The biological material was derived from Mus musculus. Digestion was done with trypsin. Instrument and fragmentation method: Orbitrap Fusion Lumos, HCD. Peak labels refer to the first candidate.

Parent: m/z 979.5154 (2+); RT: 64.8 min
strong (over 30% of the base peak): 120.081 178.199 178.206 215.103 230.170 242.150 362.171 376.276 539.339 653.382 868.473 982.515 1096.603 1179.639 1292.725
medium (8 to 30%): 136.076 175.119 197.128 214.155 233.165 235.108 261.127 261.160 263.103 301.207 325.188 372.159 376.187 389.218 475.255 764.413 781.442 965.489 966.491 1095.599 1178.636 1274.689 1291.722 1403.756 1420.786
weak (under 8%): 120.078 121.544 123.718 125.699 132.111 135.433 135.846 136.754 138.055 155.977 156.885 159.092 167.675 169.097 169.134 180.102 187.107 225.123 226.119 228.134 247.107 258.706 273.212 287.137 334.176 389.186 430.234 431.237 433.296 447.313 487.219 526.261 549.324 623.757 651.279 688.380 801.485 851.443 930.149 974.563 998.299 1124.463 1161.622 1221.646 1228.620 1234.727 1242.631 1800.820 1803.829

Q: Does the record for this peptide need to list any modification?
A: Yes, the peptide is modified: oxidation on M7 and a TMT 6/10/11-plex tag on K14.

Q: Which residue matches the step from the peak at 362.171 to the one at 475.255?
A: Here the gap is 113.084, a match for leucine or isoleucine (L/I) with its residue mass of 113.084.

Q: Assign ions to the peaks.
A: immonium F 120.081, immonium Y 136.076, a2 187.107, b2 215.103, whole tag 230.170, a3 334.176, b3 362.171, internal DFL 376.187, y1 376.276, internal QLM[Oxidation] 389.186, internal FLQ 389.218, b4 475.255, y2 539.339, y3 653.382, y4-NH3 764.413, y4 781.442, y5-NH3 851.443, y5 868.473, y6-NH3 965.489, y6-NH3 13C 966.491, y6 982.515, y7 1095.599, y7 13C 1096.603, y8-CH4SO 1178.636, y8 1242.631, y9-CH4SO 1291.722

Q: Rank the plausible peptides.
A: VDFLQLM[Oxidation]INSQNYK[TMT6plex]
Estimated confidence: 99%

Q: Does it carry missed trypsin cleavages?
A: No missed sites.

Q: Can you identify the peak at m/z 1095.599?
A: The ion observed at m/z 1095.599 is y7. It represents the last 7 residues (INSQNYK), charge 1+.